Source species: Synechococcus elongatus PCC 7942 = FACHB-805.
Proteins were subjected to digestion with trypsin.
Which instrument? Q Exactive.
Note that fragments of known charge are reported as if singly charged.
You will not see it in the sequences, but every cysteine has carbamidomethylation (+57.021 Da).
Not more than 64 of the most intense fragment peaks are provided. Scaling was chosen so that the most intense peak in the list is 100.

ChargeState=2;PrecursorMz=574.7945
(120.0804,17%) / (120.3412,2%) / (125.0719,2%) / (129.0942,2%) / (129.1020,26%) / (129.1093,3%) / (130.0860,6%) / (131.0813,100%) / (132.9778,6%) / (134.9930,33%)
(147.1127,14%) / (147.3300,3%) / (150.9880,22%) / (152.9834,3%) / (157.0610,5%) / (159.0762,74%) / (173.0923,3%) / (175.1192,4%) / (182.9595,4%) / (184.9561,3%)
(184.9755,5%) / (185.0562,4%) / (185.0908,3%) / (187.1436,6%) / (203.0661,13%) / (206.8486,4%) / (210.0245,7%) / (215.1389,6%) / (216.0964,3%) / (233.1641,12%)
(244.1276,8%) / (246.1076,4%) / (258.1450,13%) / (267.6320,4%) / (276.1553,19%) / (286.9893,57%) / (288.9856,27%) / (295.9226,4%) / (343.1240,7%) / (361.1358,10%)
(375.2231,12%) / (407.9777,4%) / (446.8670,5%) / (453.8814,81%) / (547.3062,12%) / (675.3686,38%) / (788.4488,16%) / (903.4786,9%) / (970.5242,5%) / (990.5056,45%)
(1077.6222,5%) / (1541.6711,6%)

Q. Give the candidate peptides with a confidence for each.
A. SASDLQTAVEK, near certain

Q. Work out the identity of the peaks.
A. [(129.1020, "y1-H2O+"), (130.0860, "y1-NH3+"), (131.0813, "a2+"), (147.1127, "y1+"), (159.0762, "b2+"), (173.0923, "int(TA)"), (185.0562, "int(SD-H2O)"), (203.0661, "int(SD)"), (246.1076, "b3+"), (258.1450, "y2-H2O+"), (276.1553, "y2+"), (343.1240, "b4-H2O+"), (361.1358, "b4+"), (375.2231, "y3+"), (547.3062, "y5+"), (675.3686, "y6+"), (788.4488, "y7+"), (903.4786, "y8+"), (990.5056, "y9+")]

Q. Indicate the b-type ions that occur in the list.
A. b2, b3 and b4.

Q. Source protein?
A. PDZ/DHR/GLGF (Synpcc7942_1101, Q31P88), residues 343 to 353.